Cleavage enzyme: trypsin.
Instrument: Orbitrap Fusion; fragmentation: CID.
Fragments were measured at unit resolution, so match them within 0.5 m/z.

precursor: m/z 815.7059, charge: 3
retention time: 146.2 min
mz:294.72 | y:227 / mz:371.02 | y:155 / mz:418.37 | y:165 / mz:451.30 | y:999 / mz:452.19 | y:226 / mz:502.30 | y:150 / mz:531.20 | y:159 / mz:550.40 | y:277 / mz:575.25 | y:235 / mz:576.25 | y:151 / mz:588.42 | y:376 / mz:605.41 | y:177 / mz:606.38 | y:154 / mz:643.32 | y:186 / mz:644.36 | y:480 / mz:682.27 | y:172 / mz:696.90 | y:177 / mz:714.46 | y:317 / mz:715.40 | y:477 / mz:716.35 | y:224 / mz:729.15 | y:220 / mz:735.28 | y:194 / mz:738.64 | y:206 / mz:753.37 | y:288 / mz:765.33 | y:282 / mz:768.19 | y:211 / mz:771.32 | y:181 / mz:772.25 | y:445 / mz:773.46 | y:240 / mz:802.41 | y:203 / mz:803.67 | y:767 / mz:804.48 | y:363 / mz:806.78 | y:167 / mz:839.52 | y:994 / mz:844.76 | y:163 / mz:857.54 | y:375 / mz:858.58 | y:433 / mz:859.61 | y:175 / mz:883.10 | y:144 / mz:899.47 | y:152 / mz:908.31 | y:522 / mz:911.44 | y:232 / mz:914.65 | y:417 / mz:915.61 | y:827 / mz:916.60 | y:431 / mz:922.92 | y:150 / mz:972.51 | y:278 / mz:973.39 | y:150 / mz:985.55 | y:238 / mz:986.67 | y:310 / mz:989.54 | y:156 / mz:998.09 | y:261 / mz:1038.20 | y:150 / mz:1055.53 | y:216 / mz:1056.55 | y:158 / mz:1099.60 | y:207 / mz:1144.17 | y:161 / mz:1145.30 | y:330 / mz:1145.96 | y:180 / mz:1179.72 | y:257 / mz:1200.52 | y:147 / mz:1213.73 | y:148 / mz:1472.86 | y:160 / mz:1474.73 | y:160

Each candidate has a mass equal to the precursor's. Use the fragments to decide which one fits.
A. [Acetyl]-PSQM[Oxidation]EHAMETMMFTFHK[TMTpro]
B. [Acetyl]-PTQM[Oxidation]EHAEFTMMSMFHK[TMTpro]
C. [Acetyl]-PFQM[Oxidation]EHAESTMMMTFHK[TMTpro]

Candidate A.

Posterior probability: 0.98
Peak assignments: 451.30 is y1; 588.42 is y2; 294.72 is y2 2+; 735.28 is y3; 738.64 is y9 2+; 803.67 is y10 2+; 908.31 is y12 2+; 972.51 is y13 2+; 502.30 is b4; 768.19 is b6; 1099.60 is b9; 550.40 is b9 2+; 1200.52 is b10; 998.09 is b16 2+; 839.52 is y11 2+ or b7; 452.19 is y1 isotope